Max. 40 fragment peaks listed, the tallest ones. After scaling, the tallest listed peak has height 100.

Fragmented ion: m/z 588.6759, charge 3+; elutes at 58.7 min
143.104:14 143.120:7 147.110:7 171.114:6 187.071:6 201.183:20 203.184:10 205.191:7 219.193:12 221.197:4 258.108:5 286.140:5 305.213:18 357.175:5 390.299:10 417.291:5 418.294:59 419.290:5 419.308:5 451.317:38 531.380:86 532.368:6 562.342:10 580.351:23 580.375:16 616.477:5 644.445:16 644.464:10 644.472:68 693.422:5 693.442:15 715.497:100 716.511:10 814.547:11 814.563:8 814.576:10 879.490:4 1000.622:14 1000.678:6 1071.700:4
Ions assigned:
| m/z | ion |
|---|---|
| 286.14 | internal AVD |
| 305.21 | intact tag |
| 357.18 | internal AVDA |
| 390.30 | a1 |
| 418.29 | b1 |
| 451.32 | y1 |
| 562.34 | y2-H2O |
| 580.35 | y2 |
| 693.44 | y3 |
| 879.49 | y5 |
Possible identities:
1) [iTRAQ8plex]-IAEPAVDALQ[Deamidated]K[iTRAQ8plex]: 0.45
2) [iTRAQ8plex]-IAEPAVDAIQ[Deamidated]K[iTRAQ8plex]: 0.45
Neutral mass: 1763.006 Da

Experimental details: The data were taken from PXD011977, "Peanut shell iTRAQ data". This one is from Arachis hypogaea. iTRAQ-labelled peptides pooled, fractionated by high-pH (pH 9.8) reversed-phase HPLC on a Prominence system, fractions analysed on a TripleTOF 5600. The proteins were cleaved with trypsin. Mass spectrometer: TripleTOF 5600.